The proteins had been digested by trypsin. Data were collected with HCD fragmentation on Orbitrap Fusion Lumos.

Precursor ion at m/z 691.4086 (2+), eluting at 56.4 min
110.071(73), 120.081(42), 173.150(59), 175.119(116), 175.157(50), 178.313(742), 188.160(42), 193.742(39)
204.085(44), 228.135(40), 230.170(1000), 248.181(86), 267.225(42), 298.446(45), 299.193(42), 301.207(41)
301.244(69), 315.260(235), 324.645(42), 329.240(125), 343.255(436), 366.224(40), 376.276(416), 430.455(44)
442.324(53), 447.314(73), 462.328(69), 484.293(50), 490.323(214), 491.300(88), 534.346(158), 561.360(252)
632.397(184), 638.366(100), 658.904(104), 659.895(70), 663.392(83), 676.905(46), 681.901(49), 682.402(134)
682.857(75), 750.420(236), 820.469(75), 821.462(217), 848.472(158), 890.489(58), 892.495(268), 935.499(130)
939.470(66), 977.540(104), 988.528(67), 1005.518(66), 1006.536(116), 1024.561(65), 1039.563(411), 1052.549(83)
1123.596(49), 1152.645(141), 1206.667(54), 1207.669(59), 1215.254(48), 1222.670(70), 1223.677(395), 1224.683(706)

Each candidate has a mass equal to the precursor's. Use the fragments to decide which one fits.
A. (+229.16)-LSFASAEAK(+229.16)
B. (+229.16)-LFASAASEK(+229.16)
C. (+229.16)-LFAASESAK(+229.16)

Selected: C, (+229.16)-LFAASESAK(+229.16). Matched b and y ions stand at 6 for A, 9 for B and 15 for C.

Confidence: very strong
Ion assignments: 120.081: immonium F; 230.170: intact tag; 315.260: a1; 343.255: b1; 376.276: y1; 447.314: y2; 462.328: a2; 490.323: b2; 534.346: y3; 561.360: b3; 632.397: b4; 663.392: y4; 682.402: parent-H2O++; 750.420: y5; 821.462: y6; 848.472: b6; 892.495: y7; 935.499: b7; 988.528: b8-H2O; 1006.536: b8; 1039.563: y8